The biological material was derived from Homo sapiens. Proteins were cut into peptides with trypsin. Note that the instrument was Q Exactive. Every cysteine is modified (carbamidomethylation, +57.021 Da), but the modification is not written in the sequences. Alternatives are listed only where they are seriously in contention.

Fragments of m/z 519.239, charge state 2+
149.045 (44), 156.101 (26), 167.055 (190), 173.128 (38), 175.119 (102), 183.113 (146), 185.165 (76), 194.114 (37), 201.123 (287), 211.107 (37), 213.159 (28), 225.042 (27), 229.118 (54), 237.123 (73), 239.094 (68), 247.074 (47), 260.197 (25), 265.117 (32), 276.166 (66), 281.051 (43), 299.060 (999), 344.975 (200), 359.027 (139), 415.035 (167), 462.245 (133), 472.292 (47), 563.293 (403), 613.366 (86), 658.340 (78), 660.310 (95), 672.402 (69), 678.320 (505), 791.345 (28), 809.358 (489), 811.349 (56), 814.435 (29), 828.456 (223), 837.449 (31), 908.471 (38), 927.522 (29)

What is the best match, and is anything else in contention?
EVMDTWTR (confidence 0.99)

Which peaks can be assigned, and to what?
678.320  y5
809.358  y6
563.293  y4
201.123  a2
462.245  y3
175.119  y1
660.310  y5-18
276.166  y2
229.118  b2
247.074  int. MD
211.107  b2-18
791.345  y6-18

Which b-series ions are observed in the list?
b2.

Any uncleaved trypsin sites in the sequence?
Missed cleavages: none.